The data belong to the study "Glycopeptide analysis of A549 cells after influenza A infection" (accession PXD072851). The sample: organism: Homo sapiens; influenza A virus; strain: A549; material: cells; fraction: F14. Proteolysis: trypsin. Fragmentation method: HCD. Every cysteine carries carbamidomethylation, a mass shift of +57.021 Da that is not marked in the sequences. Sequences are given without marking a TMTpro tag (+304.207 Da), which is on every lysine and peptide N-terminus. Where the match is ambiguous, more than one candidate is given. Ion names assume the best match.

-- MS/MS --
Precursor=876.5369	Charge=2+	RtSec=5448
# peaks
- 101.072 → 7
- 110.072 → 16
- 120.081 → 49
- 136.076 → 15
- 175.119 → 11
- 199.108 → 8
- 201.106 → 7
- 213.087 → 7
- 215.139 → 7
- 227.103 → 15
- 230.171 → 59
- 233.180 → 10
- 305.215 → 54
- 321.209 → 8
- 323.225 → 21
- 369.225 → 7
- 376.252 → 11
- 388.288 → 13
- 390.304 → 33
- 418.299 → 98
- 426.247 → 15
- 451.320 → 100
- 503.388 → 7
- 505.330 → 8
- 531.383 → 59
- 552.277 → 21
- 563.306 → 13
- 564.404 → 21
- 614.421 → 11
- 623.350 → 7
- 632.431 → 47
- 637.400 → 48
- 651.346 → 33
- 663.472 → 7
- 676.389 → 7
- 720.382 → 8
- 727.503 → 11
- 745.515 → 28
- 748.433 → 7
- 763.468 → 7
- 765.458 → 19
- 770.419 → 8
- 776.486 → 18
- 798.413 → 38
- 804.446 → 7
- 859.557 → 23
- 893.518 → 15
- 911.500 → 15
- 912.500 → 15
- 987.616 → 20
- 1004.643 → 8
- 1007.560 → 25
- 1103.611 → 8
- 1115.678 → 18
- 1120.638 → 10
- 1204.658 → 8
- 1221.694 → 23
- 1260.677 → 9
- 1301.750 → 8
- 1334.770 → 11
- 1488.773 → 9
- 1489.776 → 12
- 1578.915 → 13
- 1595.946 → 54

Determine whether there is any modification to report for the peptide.
No, none to report.

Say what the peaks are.
451.320: y1
418.299: b1
531.383: b2
305.215: tag ion
637.400: y2
632.431: b3
390.304: a1
745.515: b4
1007.560: y5
859.557: b5
1221.694: y7
987.616: b6
765.458: y3
1115.678: b7
893.518: y4
614.421: b3-18
727.503: b4-18
1334.770: y8
1120.638: y6
1103.611: y6-17
1301.750: b8
1204.658: y7-17
215.139: internal IT
503.388: a2
101.072: Q immonium
748.433: y3-17

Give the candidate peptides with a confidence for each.
LITINQQWK, probability 0.99